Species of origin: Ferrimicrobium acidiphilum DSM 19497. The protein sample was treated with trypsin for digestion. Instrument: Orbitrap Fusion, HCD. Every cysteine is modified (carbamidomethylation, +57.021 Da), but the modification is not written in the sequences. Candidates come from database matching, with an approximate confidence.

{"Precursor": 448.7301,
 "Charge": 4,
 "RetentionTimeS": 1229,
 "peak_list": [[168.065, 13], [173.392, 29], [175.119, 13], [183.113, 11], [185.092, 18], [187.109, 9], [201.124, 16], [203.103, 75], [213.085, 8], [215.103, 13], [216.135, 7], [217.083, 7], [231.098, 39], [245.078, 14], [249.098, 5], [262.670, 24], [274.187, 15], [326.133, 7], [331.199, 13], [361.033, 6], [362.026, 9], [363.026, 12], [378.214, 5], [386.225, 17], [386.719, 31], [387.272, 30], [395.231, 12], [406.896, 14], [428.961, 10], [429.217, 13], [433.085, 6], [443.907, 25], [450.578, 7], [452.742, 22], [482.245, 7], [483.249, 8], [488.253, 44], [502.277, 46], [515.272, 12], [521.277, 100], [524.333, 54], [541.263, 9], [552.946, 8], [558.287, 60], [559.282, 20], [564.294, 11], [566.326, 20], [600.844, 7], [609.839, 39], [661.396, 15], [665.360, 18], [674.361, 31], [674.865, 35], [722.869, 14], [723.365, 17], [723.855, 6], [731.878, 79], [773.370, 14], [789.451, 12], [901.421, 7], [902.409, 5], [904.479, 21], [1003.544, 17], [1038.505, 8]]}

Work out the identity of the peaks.
y13^3+ 521.28, y12^2+ 731.88, a2 203.10, y4 524.33, y8^2+ 502.28, y12^3+ 488.25, y10^2+ 609.84, b2 231.10, y11^2+ 13C 674.87, y11^2+ 674.36, y6-NH3^2+ 386.72, y3 387.27, y4^2+ 262.67, y7^2+ 452.74, y7 904.48, y9^2+ 566.33, y11-H2O^2+ 665.36, y8 1003.54, y12-NH3^2+ 723.37, y2 274.19, y5 661.40, y10^3+ 406.90, y12-H2O^2+ 722.87, internal DE 245.08, y1 175.12, internal VD 215.10, y5^2+ 331.20, y6 789.45, y6^2+ 395.23, y14^3+ 564.29, internal VD-CO 187.11, b2-H2O 213.09, internal SK 216.14, internal ES 217.08, y10-H2O^2+ 600.84

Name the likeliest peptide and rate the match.
TEVDESKVDQHHIVR
Confidence: secure

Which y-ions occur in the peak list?
y1, y2, y3, y4, y5, y6, y7, y8, y9, y10, y11, y12, y13 and y14.

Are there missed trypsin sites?
Yes: after K7 (1 in all).